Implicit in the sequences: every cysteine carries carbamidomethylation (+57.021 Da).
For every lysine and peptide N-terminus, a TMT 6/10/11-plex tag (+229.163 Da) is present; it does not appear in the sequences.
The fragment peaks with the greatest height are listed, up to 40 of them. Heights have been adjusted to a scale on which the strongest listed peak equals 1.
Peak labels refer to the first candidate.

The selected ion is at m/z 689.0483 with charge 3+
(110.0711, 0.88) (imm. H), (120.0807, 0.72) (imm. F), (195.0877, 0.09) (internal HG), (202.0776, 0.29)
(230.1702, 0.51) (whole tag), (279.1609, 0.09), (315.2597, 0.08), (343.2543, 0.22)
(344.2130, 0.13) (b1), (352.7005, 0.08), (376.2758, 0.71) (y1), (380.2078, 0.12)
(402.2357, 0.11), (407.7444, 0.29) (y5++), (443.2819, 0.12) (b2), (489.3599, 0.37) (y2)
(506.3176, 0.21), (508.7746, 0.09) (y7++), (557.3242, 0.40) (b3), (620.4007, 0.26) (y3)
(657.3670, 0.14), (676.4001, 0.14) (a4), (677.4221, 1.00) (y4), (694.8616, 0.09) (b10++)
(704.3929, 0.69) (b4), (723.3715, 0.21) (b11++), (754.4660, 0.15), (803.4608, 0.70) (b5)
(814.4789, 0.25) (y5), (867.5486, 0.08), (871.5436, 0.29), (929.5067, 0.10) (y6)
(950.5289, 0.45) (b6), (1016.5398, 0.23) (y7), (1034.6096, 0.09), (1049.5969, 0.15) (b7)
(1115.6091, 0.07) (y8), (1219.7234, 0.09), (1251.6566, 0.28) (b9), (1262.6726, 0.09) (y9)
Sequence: NVNFVFVSDHGMIK
Certainty: confident
Formula: C89[13C]8H151N21[15N]2O24S; Error: -0.1 ppm; Residues whose order the peaks leave open: none

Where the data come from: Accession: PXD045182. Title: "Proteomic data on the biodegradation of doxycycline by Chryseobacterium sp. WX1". The material is from Chryseobacterium sp. P567. Sample conditions: strain: WX1; material: cells; time: 24 h; medium: doxycycline degradation medium. Proteolysis: trypsin. Instrument: Orbitrap Exploris 480 (fragmentation by HCD).